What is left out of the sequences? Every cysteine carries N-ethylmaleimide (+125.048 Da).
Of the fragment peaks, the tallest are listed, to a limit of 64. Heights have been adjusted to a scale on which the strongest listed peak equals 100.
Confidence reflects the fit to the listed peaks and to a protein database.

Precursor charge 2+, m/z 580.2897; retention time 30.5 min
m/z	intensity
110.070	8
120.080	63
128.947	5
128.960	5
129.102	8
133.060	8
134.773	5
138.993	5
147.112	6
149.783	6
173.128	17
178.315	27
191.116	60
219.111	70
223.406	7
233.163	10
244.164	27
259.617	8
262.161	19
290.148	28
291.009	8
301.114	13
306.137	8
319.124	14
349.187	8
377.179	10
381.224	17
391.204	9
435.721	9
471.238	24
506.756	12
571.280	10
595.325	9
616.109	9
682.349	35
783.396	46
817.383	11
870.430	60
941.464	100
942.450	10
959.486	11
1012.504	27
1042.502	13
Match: FAASTSVDHPK [secure, 99%]
Modifications: none; Monoisotopic mass: 1158.5669 Da; Mass error: -1.8 ppm; Share of listed intensity explained: 74%; Bond coverage: 9 of 10; Peptide ends: one end was not made by the enzyme; Order taken from the database: V7-D8
Annotation:
imm H 110.070
imm F 120.080
y1-H2O 129.102
y1 147.112
a2 191.116
b2 219.111
y2 244.164
b3 290.148
a4 349.187
b4 377.179
y3 381.224
y8²⁺ 435.721
y9²⁺ 471.238
y10²⁺ 506.756
parent-H2O²⁺ 571.280
y5 595.325
y6 682.349
y7 783.396
y8 870.430
y9 941.464
y10 1012.504

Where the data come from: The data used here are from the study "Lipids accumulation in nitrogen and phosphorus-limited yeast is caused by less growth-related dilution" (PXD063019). The study covers Yarrowia lipolytica and Rhodotorula toruloides. Conditions of this sample: strain: IFO0880; material: cells; method: label-free data-dependent acquisition, Orbitrap Fusion Lumos. Digestion protease: trypsin. Precursors were fragmented using HCD.